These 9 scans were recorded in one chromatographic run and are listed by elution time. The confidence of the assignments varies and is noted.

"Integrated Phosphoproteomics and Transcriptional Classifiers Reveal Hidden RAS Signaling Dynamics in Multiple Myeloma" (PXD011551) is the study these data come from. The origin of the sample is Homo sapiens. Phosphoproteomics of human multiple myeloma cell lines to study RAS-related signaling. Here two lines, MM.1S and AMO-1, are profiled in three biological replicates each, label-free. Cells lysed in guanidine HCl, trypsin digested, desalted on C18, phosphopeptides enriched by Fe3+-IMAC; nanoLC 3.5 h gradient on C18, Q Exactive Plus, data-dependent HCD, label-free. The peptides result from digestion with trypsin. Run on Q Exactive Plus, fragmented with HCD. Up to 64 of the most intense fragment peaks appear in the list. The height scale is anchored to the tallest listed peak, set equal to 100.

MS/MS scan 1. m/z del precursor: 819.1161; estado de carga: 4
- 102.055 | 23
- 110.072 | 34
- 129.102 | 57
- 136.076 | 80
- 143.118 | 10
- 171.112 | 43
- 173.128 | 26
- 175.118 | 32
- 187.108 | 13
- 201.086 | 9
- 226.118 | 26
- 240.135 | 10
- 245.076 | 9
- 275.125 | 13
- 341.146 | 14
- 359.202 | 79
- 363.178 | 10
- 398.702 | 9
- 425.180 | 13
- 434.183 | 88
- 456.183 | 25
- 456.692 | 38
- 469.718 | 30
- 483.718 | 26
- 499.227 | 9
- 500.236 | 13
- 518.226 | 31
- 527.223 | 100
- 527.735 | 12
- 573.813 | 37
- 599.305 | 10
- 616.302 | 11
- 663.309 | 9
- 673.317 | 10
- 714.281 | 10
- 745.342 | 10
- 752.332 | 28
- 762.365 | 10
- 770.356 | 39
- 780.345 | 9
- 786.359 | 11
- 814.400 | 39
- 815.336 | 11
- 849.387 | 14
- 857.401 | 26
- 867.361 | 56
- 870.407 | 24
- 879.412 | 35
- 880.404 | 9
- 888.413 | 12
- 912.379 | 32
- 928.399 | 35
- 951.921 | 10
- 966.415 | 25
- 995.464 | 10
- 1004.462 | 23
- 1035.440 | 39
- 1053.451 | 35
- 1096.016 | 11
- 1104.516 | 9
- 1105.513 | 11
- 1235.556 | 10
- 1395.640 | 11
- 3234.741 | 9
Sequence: SGSSHAPQDVSLSYPQHHVGNSSPTSTS(ph)PSR isolated at M+2 [65%]; or SGSSHAPQDVSLSYPQHHVGNSSPTS(ph)TSPSR isolated at M+2 [15%]; or SGSSHAPQDVSLSYPQHHVGNSSPTST(ph)SPSR isolated at M+2 [5%]
From protein: RNA-binding protein 7 (RBM7, Q9Y580); Position in protein: 86-116
Annotated peaks (first sequence):
527.223: b6
434.183: b9 2+
136.076: imm. Y
359.202: y3
867.361: b9
814.400: y8-H3PO4
1035.440: b11-H2O
456.692: y8 2+
928.399: y17 2+
1053.451: b11
879.412: y17-H3PO4 2+
110.072: imm. H
912.379: y8
175.118: y1
518.226: b11-H2O 2+
752.332: b8
483.718: b10 2+
226.118: int. PQ
966.415: b10
456.183: b5
1004.462: y19-H3PO4 2+
341.146: int. PQD
187.108: int. VS
275.125: int. HH
425.180: b9-H2O 2+
500.236: int. PQHH
1395.640: y14-H3PO4
815.336: y7
616.302: y6-H3PO4
599.305: int. PQHHV
363.178: int. PQH
1235.556: b13-H2O
714.281: y6
1104.516: y21-H3PO4 2+
499.227: a6

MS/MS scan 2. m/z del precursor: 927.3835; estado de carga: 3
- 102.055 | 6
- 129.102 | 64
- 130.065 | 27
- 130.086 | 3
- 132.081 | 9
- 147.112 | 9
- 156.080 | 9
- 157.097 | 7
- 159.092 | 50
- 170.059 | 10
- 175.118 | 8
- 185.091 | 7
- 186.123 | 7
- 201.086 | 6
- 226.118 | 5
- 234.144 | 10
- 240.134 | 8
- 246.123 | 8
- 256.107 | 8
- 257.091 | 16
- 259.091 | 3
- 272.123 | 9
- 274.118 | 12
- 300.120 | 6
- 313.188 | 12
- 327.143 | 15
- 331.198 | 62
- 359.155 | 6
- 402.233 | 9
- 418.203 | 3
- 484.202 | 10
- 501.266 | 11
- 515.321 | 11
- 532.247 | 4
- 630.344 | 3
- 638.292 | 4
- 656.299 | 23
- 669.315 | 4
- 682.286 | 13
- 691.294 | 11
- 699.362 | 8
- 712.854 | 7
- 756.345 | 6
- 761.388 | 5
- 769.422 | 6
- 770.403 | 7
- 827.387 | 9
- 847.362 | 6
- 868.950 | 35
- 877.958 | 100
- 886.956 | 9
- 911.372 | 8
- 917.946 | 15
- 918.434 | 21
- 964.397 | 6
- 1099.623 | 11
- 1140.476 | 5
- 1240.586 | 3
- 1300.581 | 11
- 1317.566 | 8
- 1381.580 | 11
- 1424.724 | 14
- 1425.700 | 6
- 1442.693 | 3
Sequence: WSAEASGKPSPSDPGSGTATM(ox)MNS(ph)SSR isolated at M+1 [35%]; or WSAEASGKPSPSDPGSGTATM(ox)MNSSS(ph)R isolated at M+1 [25%]; or WSAEASGKPSPSDPGSGTATM(ox)MNSS(ph)SR isolated at M+1 [25%]
From protein: Transport and Golgi organization protein 1 homolog (MIA3, Q5JRA6); Position in protein: 1716-1742
Annotated peaks (first sequence):
159.092: imm. W
327.143: b3-H2O
274.118: b2
1381.580: y14-H3PO4
691.294: y14-H3PO4 2+
1300.581: b13
256.107: b2-H2O
175.118: y1
911.372: y8-H3PO4
246.123: a2
102.055: imm. E
1140.476: y11-H3PO4
532.247: y5-H3PO4
418.203: y4-H3PO4

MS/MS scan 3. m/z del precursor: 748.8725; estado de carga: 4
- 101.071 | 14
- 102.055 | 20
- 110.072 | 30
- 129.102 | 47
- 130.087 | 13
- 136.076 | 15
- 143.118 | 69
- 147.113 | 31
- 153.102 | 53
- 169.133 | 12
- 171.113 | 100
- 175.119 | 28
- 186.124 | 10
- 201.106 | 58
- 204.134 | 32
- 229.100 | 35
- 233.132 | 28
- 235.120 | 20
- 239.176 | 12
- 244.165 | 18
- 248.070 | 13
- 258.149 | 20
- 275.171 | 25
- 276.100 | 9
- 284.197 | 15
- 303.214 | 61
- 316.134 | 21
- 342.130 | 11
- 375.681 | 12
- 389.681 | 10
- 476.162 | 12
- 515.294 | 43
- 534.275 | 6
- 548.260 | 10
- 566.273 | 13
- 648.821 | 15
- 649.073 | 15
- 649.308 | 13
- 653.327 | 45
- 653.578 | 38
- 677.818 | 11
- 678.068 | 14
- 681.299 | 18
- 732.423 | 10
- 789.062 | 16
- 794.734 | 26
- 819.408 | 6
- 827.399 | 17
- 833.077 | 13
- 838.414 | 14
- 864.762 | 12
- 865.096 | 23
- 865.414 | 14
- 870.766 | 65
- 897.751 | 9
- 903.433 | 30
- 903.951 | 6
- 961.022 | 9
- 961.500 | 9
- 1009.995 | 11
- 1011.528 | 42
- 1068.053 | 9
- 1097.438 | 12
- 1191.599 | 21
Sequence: AVIPMSC(cam)ITNGS(ph)GANRKPSHTSAVSIAGK isolated at M+1 [40%]; or AVIPMSC(cam)ITNGSGANRKPS(ph)HTSAVSIAGK isolated at M+1 [25%]; or AVIPMSC(cam)ITNGSGANRKPSHT(ph)SAVSIAGK isolated at M+1 [10%]
Annotated peaks (first sequence):
171.113: b2
143.118: a2
153.102: b2-H2O
129.102: y1-H2O
1011.528: y21-H3PO4 2+
204.134: y2
147.113: y1
903.433: y26 3+
110.072: imm. H
275.171: y3
316.134: int. PMS
1191.599: y24-H3PO4 2+
827.399: y24 3+
284.197: b3
678.068: y26 4+ iso1
130.087: y1-NH3
476.162: int. PMSC(cam)
1009.995: y20 2+
677.818: y26 4+
732.423: y8
186.124: y2-H2O

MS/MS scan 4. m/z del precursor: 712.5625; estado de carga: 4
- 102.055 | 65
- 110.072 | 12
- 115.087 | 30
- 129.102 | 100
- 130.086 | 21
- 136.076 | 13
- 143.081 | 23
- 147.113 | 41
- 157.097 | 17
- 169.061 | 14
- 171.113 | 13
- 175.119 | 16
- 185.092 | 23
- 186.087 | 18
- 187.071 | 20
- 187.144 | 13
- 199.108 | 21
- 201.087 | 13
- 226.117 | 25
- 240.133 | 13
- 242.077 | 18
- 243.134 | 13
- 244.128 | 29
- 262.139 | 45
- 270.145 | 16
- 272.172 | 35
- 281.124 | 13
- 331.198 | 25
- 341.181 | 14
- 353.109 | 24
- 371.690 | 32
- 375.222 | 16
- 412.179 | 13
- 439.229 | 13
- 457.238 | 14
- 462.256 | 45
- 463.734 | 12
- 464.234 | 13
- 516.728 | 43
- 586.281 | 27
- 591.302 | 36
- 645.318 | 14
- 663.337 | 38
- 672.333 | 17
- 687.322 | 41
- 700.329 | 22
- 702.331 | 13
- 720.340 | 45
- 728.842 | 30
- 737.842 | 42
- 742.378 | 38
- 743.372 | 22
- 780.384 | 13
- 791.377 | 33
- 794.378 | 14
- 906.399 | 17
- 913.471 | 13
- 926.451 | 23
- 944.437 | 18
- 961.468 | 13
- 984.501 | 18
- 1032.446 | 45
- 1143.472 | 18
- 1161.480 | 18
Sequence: AADKAEGGPFKDGETLEGS(ph)DAEESLDK isolated at M+1 [99%]
Molecular formula: C115H181N30O52P; Bond coverage: 16 of 26; From protein: Chromodomain-helicase-DNA-binding protein 7 (CHD7, Q9P2D1); Position in protein: 2938-2964; Residues the ladder does not order: D3-A5, P9-F10, K11-E14, E17-S19
Annotated peaks:
129.102: y1-H2O
102.055: imm. E
262.139: y2
720.340: y6
462.256: y4
1032.446: y10-H3PO4
516.728: y10-H3PO4 2+
737.842: b15 2+
147.113: y1
687.322: b14 2+
591.302: y5
791.377: y7
728.842: b15-H2O 2+
115.087: a2
244.128: y2-H2O
586.281: b6
143.081: b2
185.092: b4-NH3 2+
700.329: b8
130.086: y1-NH3
187.071: int. AD
1161.480: y11-H3PO4
944.437: b10
906.399: y8
672.333: a8
375.222: y3
457.238: b5
794.378: b16 2+
439.229: b5-H2O
702.331: y6-H2O
243.134: int. LE
201.087: int. AE

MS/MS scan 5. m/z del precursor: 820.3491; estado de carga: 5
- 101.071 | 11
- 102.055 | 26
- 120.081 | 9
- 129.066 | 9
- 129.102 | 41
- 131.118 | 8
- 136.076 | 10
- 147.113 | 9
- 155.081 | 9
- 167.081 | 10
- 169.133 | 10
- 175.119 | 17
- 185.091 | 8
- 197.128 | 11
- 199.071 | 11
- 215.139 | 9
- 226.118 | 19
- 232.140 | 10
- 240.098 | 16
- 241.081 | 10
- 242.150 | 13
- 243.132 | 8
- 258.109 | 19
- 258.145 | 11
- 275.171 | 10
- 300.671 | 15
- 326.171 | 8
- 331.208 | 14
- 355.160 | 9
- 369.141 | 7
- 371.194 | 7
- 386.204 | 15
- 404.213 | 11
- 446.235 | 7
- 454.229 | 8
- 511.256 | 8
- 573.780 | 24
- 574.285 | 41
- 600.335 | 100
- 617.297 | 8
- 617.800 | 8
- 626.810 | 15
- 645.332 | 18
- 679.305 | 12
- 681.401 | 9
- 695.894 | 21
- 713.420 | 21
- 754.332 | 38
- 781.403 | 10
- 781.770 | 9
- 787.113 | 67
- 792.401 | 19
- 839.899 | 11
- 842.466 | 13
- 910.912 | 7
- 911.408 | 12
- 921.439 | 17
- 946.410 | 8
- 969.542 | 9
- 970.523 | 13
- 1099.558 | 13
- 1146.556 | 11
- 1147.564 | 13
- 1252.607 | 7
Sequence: LKN(deam)GFPHPEPDC(cam)NPS(ph)EAAS(ph)EESNSEIEQEIPVEQK isolated at M+1 [85%]
Molecular formula: C166H256N44O71P2S; Bond coverage: 11 of 34; From protein: Nucleolar RNA helicase 2 (DDX21, Q9NR30); Position in protein: 150-184; Residues the ladder does not order: L1-E9, P10-D11, C12-N13, P14-I26, P31-V32
Annotated peaks:
600.335: y5
129.102: y1-H2O
754.332: b13 2+
102.055: imm. E
713.420: y6
300.671: y5 2+
386.204: y3-H2O
970.523: y8
1099.558: y9
842.466: y7
101.071: imm. Q
404.213: y3
258.145: y2-NH3
275.171: y2
147.113: y1
120.081: imm. F
454.229: int. PVEQ
617.800: b11 2+ iso1
326.171: int. PVE
617.297: b11 2+
511.256: b9 2+
371.194: int. IEQ

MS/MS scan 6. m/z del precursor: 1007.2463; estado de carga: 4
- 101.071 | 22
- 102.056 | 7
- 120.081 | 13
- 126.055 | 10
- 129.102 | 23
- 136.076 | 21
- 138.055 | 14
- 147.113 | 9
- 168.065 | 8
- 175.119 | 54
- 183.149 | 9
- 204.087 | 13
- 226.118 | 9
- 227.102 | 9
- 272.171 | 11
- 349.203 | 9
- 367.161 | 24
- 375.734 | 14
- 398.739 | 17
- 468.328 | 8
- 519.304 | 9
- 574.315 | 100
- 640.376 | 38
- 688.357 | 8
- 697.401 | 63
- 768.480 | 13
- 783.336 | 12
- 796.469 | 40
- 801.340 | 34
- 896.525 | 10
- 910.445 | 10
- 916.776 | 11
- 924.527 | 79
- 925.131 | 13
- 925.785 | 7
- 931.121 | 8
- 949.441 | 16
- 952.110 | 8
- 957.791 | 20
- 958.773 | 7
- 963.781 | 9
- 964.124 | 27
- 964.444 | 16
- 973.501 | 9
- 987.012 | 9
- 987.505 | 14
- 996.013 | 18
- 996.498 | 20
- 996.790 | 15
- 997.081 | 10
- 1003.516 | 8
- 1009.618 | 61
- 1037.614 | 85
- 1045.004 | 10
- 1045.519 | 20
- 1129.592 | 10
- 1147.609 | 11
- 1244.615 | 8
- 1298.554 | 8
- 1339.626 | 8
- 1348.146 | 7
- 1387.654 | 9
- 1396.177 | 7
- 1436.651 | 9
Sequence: RVVLGDGVQLPPGDYSTT(ph)PGGTLFSTT(ph)PGGTRIIYDR isolated at M+2 [15%]; or RVVLGDGVQLPPGDYSTT(ph)PGGTLFS(ph)TTPGGTRIIYDR isolated at M+2 [15%]; or RVVLGDGVQLPPGDYS(ph)TTPGGTLFSTT(ph)PGGTRIIYDR isolated at M+2 [10%]; or RVVLGDGVQLPPGDYS(ph)TTPGGTLFS(ph)TTPGGTRIIYDR isolated at M+2 [10%]
Annotated peaks (first sequence):
574.315: y10 2+
1037.614: b10
924.527: b9
697.401: b7
1009.618: a10
175.119: y1
796.469: b8
640.376: b6
367.161: int. PPGD
101.071: imm. Q
136.076: imm. Y
996.498: y18 2+
1045.519: b20 2+
996.013: y19-H3PO4 2+
398.739: b8 2+
120.081: b2-NH3 2+
1147.609: y10
1129.592: y10-H2O
1045.004: y19 2+
519.304: b10 2+
349.203: b7 2+
1436.651: y26-H2O 2+
1339.626: b26-H2O 2+
468.328: b4
1348.146: y25-H3PO4 2+

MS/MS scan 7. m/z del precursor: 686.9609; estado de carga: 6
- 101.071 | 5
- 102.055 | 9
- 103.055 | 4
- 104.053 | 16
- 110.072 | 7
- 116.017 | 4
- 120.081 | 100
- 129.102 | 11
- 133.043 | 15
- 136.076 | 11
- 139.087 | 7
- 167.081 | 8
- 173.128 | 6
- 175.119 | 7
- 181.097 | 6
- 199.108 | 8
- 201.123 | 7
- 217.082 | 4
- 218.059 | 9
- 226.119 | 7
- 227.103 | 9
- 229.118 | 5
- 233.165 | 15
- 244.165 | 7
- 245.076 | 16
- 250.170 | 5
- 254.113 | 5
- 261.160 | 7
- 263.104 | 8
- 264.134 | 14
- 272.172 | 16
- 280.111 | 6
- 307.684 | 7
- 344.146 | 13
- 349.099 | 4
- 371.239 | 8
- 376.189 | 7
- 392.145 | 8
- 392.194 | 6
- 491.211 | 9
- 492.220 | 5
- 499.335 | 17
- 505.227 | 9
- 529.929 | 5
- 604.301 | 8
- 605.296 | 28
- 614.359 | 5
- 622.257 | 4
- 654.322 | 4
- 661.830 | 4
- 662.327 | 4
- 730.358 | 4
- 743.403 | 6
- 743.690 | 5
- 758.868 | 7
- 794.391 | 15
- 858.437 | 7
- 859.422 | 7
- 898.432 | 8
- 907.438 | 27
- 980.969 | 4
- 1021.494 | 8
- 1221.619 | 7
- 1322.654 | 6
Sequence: IFDEVMGC(cam)FSDS(ph)PPQS(ph)PTFPEAGHTSLYDEDKVPR isolated at M+1 [60%]; or IFDEVMGC(cam)FS(ph)DSPPQS(ph)PTFPEAGHTSLYDEDKVPR isolated at M+1 [15%]; or IFDEVMGC(cam)FS(ph)DS(ph)PPQSPTFPEAGHTSLYDEDKVPR isolated at M+1 [15%]; or IFDEVMGC(cam)FSDS(ph)PPQSPT(ph)FPEAGHTSLYDEDKVPR isolated at M+1 [5%]
From protein: Acetyl-CoA carboxylase 1 (ACACA, Q13085); Position in protein: 1248-1282
Annotated peaks (first sequence):
120.081: imm. F
605.296: y16 3+
907.438: y16 2+
499.335: y4
104.053: imm. M
245.076: int. DE
272.172: y2
133.043: imm. C(cam)
794.391: y14 2+
233.165: a2
344.146: int. DEV
136.076: imm. Y
491.211: int. FDEV
218.059: int. GC(cam)
227.103: int. PE
505.227: b4
102.055: imm. E
392.145: int. FDE
604.301: b5
199.108: int. PT
1021.494: y8
263.104: int. FD
898.432: y16-H2O 2+
371.239: y3
1221.619: y10
110.072: imm. H
226.119: int. PQ
261.160: b2
858.437: y7
307.684: y5 2+
376.189: b3
175.119: y1
758.868: y13 2+
201.123: int. SL
743.403: y6
181.097: int. PT-H2O
1322.654: y11
173.128: int. SL-CO
101.071: imm. Q
529.929: y14 3+
250.170: y4 2+
492.220: int. PEAGH
614.359: y5
229.118: int. EV
654.322: y17 3+
217.082: int. DE-CO
349.099: int. MGC(cam)
730.358: y12 2+
662.327: y11 2+ iso1
661.830: y11 2+
980.969: y17 2+

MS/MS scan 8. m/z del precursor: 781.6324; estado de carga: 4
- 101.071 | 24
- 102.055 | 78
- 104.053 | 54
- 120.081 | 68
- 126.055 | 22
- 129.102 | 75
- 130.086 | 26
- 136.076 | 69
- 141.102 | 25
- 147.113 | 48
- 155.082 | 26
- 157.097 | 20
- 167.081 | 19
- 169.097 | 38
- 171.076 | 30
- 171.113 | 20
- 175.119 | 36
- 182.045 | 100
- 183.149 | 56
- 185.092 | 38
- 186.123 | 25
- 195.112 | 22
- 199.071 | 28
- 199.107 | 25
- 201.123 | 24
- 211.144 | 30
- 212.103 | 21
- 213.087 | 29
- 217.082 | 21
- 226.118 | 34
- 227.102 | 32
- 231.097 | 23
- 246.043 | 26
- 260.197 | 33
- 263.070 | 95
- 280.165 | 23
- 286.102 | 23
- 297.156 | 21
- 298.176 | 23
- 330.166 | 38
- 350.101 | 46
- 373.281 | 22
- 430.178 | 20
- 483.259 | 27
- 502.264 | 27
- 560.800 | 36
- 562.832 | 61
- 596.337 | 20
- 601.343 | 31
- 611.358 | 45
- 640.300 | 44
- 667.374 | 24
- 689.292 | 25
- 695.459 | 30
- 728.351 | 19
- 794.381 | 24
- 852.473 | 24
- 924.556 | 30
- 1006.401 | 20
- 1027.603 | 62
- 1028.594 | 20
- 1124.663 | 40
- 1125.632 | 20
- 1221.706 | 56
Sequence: DM(ox)SPLSETEMALGKDVT(ph)PPPETEVVLIK isolated at M+1 [75%]; or DM(ox)SPLS(ph)ETEMALGKDVTPPPETEVVLIK isolated at M+1 [10%]
From protein: Microtubule-associated protein 4 (MAP4, P27816); Position in protein: 505-532
Annotated peaks (first sequence):
263.070: b2
102.055: imm. E
129.102: y1-H2O
1027.603: y9
562.832: y10 2+
1221.706: y11
104.053: imm. M
147.113: y1
350.101: b3
611.358: y11 2+
1124.663: y10
330.166: int. LSE
260.197: y2
199.071: b2-CH4SO
130.086: y1-NH3
298.176: int. SPL
286.102: b3-CH4SO
280.165: int. SPL-H2O
373.281: y3
1006.401: b9

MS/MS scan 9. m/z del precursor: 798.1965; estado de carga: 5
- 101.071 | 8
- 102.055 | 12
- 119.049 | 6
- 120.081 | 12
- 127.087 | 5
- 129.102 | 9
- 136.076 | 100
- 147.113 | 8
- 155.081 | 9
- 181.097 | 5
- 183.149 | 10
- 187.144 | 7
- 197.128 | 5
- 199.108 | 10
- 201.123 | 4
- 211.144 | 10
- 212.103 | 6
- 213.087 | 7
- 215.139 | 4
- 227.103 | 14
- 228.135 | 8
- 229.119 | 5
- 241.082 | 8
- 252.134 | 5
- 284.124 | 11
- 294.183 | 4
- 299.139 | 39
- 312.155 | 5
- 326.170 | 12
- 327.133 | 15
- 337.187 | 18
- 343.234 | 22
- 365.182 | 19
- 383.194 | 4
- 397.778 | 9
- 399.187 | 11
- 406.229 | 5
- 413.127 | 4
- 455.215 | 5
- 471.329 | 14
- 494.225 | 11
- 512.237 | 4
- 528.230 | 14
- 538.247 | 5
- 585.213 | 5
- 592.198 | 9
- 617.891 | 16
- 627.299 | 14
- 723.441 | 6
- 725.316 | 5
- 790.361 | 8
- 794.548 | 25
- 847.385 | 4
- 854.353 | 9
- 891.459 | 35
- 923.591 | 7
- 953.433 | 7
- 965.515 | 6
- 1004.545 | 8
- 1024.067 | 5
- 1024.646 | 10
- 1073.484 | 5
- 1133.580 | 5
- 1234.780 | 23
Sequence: YYPTAEEVYGPEVETIVQEEDT(ph)QPLTEPIIKPVK isolated at M+2 [45%]; or YYPTAEEVY(ph)GPEVETIVQEEDTQPLTEPIIKPVK isolated at M+2 [30%]; or YYPTAEEVYGPEVET(ph)IVQEEDTQPLTEPIIKPVK isolated at M+2 [10%]
From protein: 116 kDa U5 small nuclear ribonucleoprotein component (EFTUD2, Q15029); Position in protein: 65-98
Annotated peaks (first sequence):
136.076: imm. Y
299.139: a2
794.548: y7
1234.780: y11
343.234: y3
617.891: y11 2+
327.133: b2
528.230: int. PTAEE
627.299: int. PTAEEV
227.103: int. PE
471.329: y4
326.170: int. PEV
102.055: imm. E
399.187: int. PTAE
284.124: int. GPE
1024.646: y9
183.149: int. PL-CO
199.108: int. PT
211.144: int. PL
854.353: b7
129.102: y1-H2O
397.778: y7 2+
155.081: int. GP
101.071: imm. Q
147.113: y1
228.135: int. VQ
923.591: y8
187.144: int. TI-CO
953.433: b8
723.441: y13-H3PO4 2+
197.128: int. PV
455.215: int. PEVE
127.087: int. GP-CO
181.097: int. PT-H2O
229.119: int. EV
725.316: b6
383.194: int. GPEV
215.139: int. TI
201.123: int. EV-CO